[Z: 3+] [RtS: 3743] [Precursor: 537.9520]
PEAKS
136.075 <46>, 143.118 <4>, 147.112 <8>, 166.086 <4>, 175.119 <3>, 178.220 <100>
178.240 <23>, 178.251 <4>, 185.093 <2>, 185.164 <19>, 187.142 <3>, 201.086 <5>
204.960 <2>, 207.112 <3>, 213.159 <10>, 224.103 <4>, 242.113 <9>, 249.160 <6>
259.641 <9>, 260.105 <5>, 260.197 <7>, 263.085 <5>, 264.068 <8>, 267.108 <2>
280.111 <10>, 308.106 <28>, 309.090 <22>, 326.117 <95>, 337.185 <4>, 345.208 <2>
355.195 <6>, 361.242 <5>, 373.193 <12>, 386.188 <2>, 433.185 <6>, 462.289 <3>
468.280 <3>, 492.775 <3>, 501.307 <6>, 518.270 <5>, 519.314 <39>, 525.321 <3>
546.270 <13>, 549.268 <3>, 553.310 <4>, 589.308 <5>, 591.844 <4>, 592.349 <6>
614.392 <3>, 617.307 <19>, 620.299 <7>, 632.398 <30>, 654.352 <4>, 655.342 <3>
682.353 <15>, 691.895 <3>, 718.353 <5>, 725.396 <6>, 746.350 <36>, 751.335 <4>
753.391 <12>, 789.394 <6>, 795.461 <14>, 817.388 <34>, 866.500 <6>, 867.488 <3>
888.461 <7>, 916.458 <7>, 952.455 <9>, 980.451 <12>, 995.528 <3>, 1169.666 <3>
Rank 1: M(+15.99)REIAEAYLGTTIK [very strong, 99%]
Modified residues: oxidation on M1
Calculated monoisotopic mass: 1610.8338 Da
Error: +0.2 ppm
Share of listed intensity explained: 42%
From protein: Heat shock 70 kDa protein 3 (HSP70-3, O65719)
Fragment ions:
ion	m/z
immonium Y	136.075
y1	147.112
y2	260.197
y3	361.242
b3	433.185
y4	462.289
y5-H2O	501.307
y5	519.314
b4	546.270
b5-CH4SO	553.310
a5	589.308
y6-H2O	614.392
b5	617.307
y6	632.398
b6-CH4SO	682.353
a6	718.353
b6	746.350
b7-CH4SO	753.391
a7	789.394
y7	795.461
b7	817.388
y8	866.500
b8-CH4SO	916.458
a8	952.455
b8	980.451

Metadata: The analysed material came from Arabidopsis thaliana. Experimental condition: strain: Col-0; method: IP-MS, 140 min gradient, Orbitrap. Digestion enzyme: trypsin. Spectra were acquired by HCD fragmentation.